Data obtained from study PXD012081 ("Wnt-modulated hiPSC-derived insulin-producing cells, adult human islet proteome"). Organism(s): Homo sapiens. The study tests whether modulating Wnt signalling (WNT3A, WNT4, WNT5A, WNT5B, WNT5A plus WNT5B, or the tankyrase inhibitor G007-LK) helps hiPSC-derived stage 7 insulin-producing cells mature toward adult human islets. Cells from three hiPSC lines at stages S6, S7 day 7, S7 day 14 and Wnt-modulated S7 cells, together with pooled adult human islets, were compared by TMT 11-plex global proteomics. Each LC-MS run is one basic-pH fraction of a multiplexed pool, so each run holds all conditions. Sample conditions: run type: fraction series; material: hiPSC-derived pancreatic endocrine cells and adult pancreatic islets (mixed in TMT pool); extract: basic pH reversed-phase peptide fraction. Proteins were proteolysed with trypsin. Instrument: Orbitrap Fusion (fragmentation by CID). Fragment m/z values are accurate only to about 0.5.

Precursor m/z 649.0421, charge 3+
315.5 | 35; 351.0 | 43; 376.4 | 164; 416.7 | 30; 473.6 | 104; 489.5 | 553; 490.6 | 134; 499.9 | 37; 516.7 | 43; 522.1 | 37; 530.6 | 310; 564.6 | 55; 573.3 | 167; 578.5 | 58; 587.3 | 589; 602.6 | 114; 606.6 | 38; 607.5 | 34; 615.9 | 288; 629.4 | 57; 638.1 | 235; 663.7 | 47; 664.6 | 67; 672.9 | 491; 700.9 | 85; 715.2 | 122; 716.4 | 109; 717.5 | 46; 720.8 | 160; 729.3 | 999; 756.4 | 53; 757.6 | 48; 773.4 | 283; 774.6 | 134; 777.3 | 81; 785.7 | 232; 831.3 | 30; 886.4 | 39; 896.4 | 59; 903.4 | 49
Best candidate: [TMT6plex]-YVHAMNNLGNILK[TMT6plex] (0.99)
Molecular formula: C82[13C]8H147N21[15N]2O22S | Monoisotopic mass: 1944.1021 Da | Precursor mass error: +1.2 ppm | Backbone bonds with an ion: 10 of 12 | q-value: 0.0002 | Source protein: Protein O-mannosyl-transferase TMTC4 (TMTC4, Q5T4D3) | Species: Homo sapiens | Observed mass: 1944.104 Da
Annotation:
| m/z | ion |
|---|---|
| 351.0 | b4++ |
| 376.4 | y1+ |
| 473.6 | b6++ |
| 489.5 | y2+ |
| 490.6 | y2+ isotope |
| 530.6 | b7++ |
| 602.6 | y3+ |
| 629.4 | b3+ |
| 716.4 | y4+ |
| 717.5 | y4+ isotope |
| 729.3 | b11++ |
| 773.4 | y5+ |
| 774.6 | y5+ isotope |
| 777.3 | y12++ |
| 785.7 | b12++ |